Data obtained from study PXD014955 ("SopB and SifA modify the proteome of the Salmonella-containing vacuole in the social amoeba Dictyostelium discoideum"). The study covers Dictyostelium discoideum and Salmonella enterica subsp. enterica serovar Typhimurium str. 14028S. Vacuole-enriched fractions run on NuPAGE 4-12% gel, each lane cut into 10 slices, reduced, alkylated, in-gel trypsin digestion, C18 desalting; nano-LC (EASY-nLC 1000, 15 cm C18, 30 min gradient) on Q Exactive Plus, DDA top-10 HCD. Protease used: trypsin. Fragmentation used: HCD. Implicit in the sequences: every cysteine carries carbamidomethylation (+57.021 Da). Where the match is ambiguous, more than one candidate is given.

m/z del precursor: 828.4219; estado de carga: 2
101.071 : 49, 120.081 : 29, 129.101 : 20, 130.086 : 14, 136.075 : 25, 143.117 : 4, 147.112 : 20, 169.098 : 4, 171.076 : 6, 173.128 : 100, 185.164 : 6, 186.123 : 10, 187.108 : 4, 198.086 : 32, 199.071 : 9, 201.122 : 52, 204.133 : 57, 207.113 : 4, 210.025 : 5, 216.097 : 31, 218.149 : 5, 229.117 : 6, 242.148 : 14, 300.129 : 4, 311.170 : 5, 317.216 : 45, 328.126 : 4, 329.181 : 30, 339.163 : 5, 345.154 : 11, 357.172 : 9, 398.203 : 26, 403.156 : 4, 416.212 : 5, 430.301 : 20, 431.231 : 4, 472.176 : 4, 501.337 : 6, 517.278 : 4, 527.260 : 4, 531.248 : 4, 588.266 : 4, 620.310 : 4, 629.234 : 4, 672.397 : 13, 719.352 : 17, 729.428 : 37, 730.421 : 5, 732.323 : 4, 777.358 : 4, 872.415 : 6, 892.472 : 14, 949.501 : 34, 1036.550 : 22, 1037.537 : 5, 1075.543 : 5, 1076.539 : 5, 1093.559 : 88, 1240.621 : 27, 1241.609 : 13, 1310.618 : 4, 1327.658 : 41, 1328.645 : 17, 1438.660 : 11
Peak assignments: 147.112 y1 +K, 204.133 y2 +G, 317.216 y3 +L, 430.301 y4 +L, 501.337 y5 +A, 672.397 y7 +GN, 729.428 y8 +G, 949.501 y10 +GY, 1093.559 y12 +GS, 1240.621 y13 +F, 1327.658 y14 +S, 201.122 b2 +SI, 329.181 b3 +Q, 416.212 b4 +S, 129.101 y1-H2O, 130.086 y1-NH3, 186.123 y2-H2O, 187.108 y2-NH3, 1075.543 y12-H2O, 1076.539 y12-NH3, 1310.618 y14-NH3, 719.352 y15-H2O++, 311.170 b3-H2O, 398.203 b4-H2O, 173.128 a2, 198.086 int QS-H2O, 216.097 int QS, 242.148 int IQ, 300.129 int GGNA, 101.071 Imm-Q, 120.081 Imm-F, 136.075 Imm-Y
Match: SIQSFGSGYGGNALLGK
Conf.: very strong
Formula: C73H114N20O24; Error: -1.4 ppm; Intensity explained: 80%; Bonds covered: 12 of 16; From protein: Phosphoenolpyruvate carboxykinase [GTP], mitochondrial (pck2, Q869Z4); Location: 249-265; Protein's organism: Dictyostelium discoideum; Neutral mass: 1654.829 Da; Residues the ladder does not order: S1-I2, G6-S7, G8-Y9, G11-N12